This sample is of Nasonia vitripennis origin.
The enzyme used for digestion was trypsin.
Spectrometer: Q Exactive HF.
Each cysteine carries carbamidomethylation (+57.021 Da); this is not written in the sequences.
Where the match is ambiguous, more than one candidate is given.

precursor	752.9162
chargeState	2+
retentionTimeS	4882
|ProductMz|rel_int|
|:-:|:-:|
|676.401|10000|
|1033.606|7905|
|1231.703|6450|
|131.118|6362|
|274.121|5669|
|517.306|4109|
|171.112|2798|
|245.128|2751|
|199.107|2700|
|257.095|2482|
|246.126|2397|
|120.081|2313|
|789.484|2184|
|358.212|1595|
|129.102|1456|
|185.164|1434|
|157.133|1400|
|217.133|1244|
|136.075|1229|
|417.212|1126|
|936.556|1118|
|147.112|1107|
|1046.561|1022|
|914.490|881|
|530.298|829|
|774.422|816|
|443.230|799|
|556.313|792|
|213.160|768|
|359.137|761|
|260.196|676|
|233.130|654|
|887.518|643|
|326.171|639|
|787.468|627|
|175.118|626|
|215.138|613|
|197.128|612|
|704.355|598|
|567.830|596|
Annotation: immonium F = 120.08 | y1-H2O = 129.10 | immonium Y = 136.08 | y1 = 147.11 | int PT-CO = 171.11 | int VL-CO = 185.16 | int PT = 199.11 | int VL = 213.16 | int PF-CO = 217.13 | int PF = 245.13 | a2 = 246.13 | y2 = 260.20 | b2 = 274.12 | int PFI = 358.21 | int CPT = 359.14 | int PYGV = 417.21 | int PTPF = 443.23 | y9²⁺ = 517.31 | int PYGVL = 530.30 | int PTPFI = 556.31 | y10²⁺ = 567.83 | y6 = 676.40 | y7 = 789.48 | y8 = 936.56 | y9 = 1033.61 | y11 = 1231.70
Ranked matches:
1. LCPTPFIPYGVLK	99%
Theoretical neutral mass: 1503.8160 Da | Mass error: +1.3 ppm | Intensity explained: 78% | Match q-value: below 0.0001 | From protein: Phosphoglucomutase-2 (100117450, A0A7M7LLI5) | Neutral mass: 1503.818 Da | Order not shown by the fragments: L1-C2, P8-V11